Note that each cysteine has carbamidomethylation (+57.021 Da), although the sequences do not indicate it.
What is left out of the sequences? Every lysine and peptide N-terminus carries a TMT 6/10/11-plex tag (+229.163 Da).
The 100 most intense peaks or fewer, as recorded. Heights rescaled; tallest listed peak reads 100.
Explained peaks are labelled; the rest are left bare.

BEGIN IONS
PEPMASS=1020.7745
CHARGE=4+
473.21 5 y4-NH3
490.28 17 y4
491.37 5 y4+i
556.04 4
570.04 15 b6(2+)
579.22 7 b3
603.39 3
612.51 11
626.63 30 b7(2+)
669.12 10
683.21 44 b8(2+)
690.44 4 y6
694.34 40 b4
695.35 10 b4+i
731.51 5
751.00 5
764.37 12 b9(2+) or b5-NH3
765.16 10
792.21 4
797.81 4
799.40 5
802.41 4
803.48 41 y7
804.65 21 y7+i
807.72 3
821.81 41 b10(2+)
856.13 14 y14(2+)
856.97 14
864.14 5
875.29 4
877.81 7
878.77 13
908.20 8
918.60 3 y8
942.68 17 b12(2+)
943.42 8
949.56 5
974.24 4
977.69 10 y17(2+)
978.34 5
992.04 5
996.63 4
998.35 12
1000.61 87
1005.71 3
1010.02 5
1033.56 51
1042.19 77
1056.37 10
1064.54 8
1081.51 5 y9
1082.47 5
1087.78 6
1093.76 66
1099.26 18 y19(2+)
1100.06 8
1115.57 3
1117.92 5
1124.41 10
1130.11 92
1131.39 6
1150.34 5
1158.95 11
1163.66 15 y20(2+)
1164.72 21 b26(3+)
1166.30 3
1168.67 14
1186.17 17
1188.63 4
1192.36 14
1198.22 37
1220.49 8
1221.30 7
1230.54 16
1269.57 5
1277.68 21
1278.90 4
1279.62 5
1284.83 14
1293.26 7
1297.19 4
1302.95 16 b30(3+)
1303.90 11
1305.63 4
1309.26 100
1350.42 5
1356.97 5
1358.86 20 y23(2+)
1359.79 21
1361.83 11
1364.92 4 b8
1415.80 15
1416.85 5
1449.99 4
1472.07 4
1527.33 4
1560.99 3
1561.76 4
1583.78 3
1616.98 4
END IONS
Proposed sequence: YGEDSKLIYNLEDQGGELCSLRYDLTVPFAR (confidence 99%)
PTMs: only the fixed ones | Molecular formula: C176[13C]8H285N43[15N]2O57S | Mass error: -0.7 ppm | Matched intensity: 30% | Protein's organism: Saccharomyces cerevisiae

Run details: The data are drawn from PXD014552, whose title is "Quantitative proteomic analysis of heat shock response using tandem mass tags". Species of origin: Saccharomyces cerevisiae. Conditions of this sample: run type: fraction series; method: TMT 2-plex, multinotch SPS-MS3, Orbitrap Fusion; fraction: super-fraction 5. Fragment m/z values are accurate only to about 0.5.